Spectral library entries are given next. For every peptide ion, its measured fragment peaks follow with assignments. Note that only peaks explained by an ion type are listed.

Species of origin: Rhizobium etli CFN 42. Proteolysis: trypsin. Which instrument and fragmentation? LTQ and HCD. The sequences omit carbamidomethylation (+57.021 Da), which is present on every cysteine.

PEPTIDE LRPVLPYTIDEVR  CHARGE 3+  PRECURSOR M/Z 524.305
175.120 : 0.178 y1+, 185.166 : 0.233 int(VL-CO), 213.161 : 0.082 int(VL), 233.129 : 0.137 int(PY-CO), 261.124 : 0.060 int(PY), 274.189 : 0.165 y2+, 338.730 : 0.122 b6++, 403.232 : 0.118 y3+,
466.316 : 0.315 b4+, 487.753 : 0.148 y8-H2O++, 496.760 : 0.075 y8++, 518.260 : 0.423 y4+, 551.405 : 0.223 a5+, 579.400 : 1.000 b5+, 631.348 : 0.291 y5+, 732.392 : 0.584 y6+,
811.520 : 0.072 a7+, 839.517 : 0.198 b7+, 877.444 : 0.095 y7-H2O+, 895.456 : 0.235 y7+, 922.554 : 0.087 b8-H2O+, 940.565 : 0.097 b8+, 974.503 : 0.088 y8-H2O+, 992.509 : 0.162 y8+
Est. probability: 99%

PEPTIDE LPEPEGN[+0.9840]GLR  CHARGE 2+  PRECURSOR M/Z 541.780
175.120 : 0.247 y1+, 183.150 : 0.143 a2+, 211.145 : 0.221 b2+, 340.188 : 0.130 b3+, 345.226 : 0.150 y3+, 372.189 : 0.372 y7++, 485.237 : 0.295 y9++, 517.275 : 0.118 y5+,
646.319 : 0.080 y6+, 743.371 : 1.000 y7+, 872.414 : 0.257 y8+, 969.475 : 0.072 y9+
Est. probability: 98%